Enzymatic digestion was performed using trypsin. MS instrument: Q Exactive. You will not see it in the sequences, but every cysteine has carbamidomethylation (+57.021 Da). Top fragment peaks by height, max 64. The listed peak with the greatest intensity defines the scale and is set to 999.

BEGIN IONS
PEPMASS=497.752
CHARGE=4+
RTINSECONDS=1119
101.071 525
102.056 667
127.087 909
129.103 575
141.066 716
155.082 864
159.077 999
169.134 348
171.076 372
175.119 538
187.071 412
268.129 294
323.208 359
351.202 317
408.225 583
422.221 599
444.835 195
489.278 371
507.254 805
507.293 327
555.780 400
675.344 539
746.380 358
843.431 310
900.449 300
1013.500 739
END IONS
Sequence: GEPGPTGIQGPPGPAGEEGKR (90%)
Mods: none
Elemental formula: C84H134N26O30
Calculated mass: 1986.9759 Da
Cleavages seen: 7 of 20
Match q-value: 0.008
Observed mass: 1986.979 Da
Annotated peaks:
101.071 → immonium Q
102.056 → immonium E
159.077 → a2
175.119 → y1
187.071 → b2
422.221 → y8++
489.278 → y4
675.344 → y6
746.380 → y7
843.431 → y8
900.449 → y9